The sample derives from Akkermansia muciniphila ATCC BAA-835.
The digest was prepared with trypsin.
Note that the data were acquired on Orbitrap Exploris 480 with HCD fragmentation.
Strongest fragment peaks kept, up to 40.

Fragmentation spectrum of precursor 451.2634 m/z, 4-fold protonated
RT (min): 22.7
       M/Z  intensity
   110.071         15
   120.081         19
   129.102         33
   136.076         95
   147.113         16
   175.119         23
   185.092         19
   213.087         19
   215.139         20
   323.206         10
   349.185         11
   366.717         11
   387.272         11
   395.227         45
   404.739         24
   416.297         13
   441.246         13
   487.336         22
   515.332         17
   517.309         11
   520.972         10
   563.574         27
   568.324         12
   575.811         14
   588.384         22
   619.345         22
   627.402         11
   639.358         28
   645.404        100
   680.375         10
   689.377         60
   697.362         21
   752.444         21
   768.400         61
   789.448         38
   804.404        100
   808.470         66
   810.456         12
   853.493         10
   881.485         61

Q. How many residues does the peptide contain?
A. Number of residues: 17.

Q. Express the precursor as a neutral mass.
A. Evaluating 4 × (m/z − 1.00728) gives 1801.024 Da.

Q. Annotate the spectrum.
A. 147.113 y1, 416.297 y3, 487.336 y4, 588.384 y5, 645.404 y6, 323.206 y6 2+, 808.470 y7, 404.739 y7 2+, 881.485 b9, 441.246 b9 2+, 129.102 y1-H2O, 215.139 a2, 853.493 a9, 136.076 imm Y

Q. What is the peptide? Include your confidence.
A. {"IEARPTAAALYGTALRK": "99%"}

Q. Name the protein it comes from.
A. oxoglutarate dehydrogenase (succinyl-transferring) (Amuc_1693, B2UM67), residues 461 to 477.

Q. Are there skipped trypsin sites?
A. The enzyme failed to cut after R16, giving a count of 1.